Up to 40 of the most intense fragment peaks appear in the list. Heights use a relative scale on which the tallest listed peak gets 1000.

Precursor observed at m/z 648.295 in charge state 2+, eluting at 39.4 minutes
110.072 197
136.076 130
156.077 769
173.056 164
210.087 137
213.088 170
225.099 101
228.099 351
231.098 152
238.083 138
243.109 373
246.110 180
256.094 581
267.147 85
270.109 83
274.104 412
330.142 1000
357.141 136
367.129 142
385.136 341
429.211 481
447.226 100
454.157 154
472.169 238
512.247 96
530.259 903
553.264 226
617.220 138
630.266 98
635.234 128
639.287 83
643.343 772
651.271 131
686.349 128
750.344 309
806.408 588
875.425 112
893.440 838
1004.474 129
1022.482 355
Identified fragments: y1 = 156.08, y2 = 243.11, y3 = 330.14, y4 = 429.21, y5 = 530.26, y6 = 643.34, y7 = 806.41, y8 = 893.44, y8²⁺ = 447.23, y9 = 1022.48, b2 = 173.06, b3 = 274.10, y2-H2O = 225.10, y5-H2O = 512.25, y8-H2O = 875.43, y9-H2O = 1004.47, y10-H2O²⁺ = 553.26, b3-H2O = 256.09, b4-H2O = 385.14, b5-H2O = 472.17, b6-H2O = 635.23, a3 = 246.11, precursor-H2O²⁺ = 639.29, int TE-H2O = 213.09, int TE = 231.10, H immonium = 110.07, Y immonium = 136.08
Potential peptides:
1) DGTESYLTVSSH (confidence 0.99)
PTMs: none; Taxon: Homo sapiens; Precursor neutral mass: 1294.575 Da; Stretches of unproven order: D1-G2

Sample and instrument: Species: Homo sapiens. Spectra were acquired by HCD fragmentation.